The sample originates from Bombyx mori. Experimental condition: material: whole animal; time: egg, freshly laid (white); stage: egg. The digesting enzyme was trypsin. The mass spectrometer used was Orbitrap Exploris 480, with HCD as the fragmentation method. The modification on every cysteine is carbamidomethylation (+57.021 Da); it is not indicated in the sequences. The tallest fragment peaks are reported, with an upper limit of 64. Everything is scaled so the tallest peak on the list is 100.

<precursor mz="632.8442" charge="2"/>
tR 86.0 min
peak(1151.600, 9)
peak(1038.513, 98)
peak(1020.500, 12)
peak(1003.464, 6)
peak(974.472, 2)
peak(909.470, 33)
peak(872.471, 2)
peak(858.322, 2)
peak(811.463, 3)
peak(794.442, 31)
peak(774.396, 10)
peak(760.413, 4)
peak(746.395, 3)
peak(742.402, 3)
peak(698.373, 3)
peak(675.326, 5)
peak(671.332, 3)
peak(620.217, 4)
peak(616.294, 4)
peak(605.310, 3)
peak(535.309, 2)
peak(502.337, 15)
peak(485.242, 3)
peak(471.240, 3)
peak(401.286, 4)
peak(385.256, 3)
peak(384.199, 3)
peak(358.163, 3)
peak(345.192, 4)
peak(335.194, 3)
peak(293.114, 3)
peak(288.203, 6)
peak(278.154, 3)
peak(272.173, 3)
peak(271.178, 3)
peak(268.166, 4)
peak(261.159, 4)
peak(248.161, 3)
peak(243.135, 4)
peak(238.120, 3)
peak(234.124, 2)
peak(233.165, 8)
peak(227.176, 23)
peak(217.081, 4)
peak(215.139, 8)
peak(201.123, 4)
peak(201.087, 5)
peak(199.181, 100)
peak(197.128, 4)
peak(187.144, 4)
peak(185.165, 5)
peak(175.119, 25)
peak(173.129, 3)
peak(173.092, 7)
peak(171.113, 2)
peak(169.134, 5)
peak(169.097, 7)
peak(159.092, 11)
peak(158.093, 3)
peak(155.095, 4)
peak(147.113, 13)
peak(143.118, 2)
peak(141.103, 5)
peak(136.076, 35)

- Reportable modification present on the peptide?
  Nope.

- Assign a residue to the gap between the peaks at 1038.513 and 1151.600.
  Subtraction gives 113.087, which matches the residue mass of leucine or isoleucine (L/I) (113.084).

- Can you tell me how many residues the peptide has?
  Length: 10 residues.

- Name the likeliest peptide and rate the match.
  LIEDYETIIR 99%

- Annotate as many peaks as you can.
  136.076 imm. Y, 158.093 y1-NH3, 175.119 y1, 187.144 internal TI-CO, 197.128 internal TI-H2O, 199.181 a2, 215.139 internal TI, 227.176 b2, 243.135 internal IE, 271.178 y2-NH3, 288.203 y2, 293.114 internal YE, 358.163 internal IED, 401.286 y3, 502.337 y4, 616.294 b5-H2O, 794.442 y6, 909.470 y7, 1020.500 y8-H2O, 1038.513 y8, 1151.600 y9

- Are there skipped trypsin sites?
  There are none.

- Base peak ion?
  At m/z 199.181: a2, corresponding to the first 2 residues (LI), charge 1+, minus CO.